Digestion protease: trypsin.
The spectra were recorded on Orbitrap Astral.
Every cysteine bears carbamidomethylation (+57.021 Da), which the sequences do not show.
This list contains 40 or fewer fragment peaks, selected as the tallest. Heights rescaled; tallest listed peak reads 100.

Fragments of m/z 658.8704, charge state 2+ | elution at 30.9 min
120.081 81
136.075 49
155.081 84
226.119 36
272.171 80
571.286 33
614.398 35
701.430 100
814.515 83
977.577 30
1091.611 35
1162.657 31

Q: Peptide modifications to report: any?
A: None to report.

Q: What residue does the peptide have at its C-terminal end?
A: Residue: arginine (R).

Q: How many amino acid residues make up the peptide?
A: Its length is 12 residues.

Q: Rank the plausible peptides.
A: GPANYLSLLVNR (very high)

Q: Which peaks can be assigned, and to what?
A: 701.430 [y6] | 155.081 [b2] | 814.515 [y7] | 136.075 [imm(Y)] | 226.119 [b3] | 1091.611 [y9] | 614.398 [y5] | 1162.657 [y10] | 977.577 [y8]

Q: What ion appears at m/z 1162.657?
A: m/z 1162.657 is y10: the last 10 residues (ANYLSLLVNR), charge 1+.

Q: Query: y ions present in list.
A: y5, y6, y7, y8, y9 and y10.